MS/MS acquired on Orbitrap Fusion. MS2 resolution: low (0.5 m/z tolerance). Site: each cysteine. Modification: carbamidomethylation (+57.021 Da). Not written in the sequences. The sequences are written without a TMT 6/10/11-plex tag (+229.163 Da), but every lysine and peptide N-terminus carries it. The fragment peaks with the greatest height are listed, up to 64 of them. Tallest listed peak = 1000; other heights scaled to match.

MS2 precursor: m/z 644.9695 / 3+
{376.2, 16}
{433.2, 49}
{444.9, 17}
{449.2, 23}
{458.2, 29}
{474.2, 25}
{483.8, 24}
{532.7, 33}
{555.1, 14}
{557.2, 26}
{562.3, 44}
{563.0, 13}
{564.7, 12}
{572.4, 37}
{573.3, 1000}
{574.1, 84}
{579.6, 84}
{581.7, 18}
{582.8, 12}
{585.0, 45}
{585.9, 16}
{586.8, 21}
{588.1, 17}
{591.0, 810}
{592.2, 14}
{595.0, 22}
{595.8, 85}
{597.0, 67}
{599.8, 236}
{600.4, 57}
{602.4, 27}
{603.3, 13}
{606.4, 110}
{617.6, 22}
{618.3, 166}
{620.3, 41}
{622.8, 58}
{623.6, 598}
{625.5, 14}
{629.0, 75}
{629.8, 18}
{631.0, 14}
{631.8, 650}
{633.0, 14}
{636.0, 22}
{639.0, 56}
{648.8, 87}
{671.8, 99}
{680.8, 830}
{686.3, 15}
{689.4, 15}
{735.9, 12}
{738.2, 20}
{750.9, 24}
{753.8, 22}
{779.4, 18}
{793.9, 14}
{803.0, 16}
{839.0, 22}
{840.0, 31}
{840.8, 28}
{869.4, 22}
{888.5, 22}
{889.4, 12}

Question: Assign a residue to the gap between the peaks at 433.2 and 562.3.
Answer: Observed difference: 129.1. Matching residue: glutamate (E). Residue mass: 129.0.

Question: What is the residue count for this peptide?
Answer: 12 residues.

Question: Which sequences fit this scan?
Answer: VEDPARS(+79.97)CM(+15.99)EGK, 99%

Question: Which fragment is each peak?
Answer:
ion	m/z
y2 +GK	433.2
y3 +E	562.3
y5 +CM(+15.99)	869.4
y9^2	680.8
b2 +VE	458.2
b3 +D	573.3
b6^2 +PAR	449.2
b7^2 +S(+79.97)	532.7
b10^2 +CM(+15.99)E	750.9
y9-H2O^2	671.8
y11-H3PO4^2	753.8
b7-H3PO4^2	483.8
y9-H3PO4^2 or y8^2	631.8
b3 13C	574.1

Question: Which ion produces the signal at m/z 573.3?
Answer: Identity of m/z 573.3: b3 - the first 3 residues (VED), charge 1+.